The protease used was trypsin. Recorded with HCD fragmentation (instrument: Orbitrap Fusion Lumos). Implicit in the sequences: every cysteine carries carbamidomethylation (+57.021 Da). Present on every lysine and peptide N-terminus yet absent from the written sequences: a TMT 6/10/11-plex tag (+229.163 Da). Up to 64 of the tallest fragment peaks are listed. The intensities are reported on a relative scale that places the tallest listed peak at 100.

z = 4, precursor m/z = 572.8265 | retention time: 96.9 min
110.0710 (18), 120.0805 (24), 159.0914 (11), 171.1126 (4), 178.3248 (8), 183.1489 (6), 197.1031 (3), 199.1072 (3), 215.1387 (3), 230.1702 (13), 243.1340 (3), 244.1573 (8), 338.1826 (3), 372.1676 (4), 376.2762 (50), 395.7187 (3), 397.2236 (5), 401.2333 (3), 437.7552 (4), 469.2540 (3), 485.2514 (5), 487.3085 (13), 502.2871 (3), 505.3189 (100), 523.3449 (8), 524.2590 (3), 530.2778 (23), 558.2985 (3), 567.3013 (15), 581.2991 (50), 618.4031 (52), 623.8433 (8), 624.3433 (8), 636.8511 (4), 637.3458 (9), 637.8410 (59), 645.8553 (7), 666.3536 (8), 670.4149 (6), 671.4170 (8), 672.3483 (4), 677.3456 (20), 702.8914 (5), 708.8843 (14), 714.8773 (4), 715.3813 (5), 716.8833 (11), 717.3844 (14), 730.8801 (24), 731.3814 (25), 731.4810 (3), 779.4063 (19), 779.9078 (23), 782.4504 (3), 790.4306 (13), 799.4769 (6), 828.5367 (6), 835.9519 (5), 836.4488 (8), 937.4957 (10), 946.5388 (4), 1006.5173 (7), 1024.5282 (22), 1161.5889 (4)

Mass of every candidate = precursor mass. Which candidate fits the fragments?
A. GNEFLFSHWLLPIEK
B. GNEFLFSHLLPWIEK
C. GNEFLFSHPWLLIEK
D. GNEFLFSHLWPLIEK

Choice D, GNEFLFSHLWPLIEK.

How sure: 99%
Annotated peaks:
  110.0710 immonium H
  120.0805 immonium F
  159.0914 immonium W
  215.1387 IE-CO internal
  230.1702 tag ion
  243.1340 IE internal
  244.1573 y2-H2O++
  338.1826 SHL internal
  372.1676 FSH internal
  376.2762 y1+
  397.2236 LWP internal
  401.2333 b2+
  485.2514 LFSH internal
  487.3085 y2-H2O+
  502.2871 a3+
  505.3189 y2+
  524.2590 SHLW internal
  530.2778 b3+
  581.2991 b8++
  618.4031 y3+
  637.8410 b9++
  677.3456 b4+
  730.8801 b10++
  731.3814 b10++ iso1
  731.4810 y4+
  779.4063 b11++
  779.9078 b11++ iso1
  790.4306 b5+
  828.5367 y5+
  835.9519 b12++
  836.4488 b12++ iso1
  937.4957 b6+
  1006.5173 b7-H2O+
  1024.5282 b7+
  1161.5889 b8+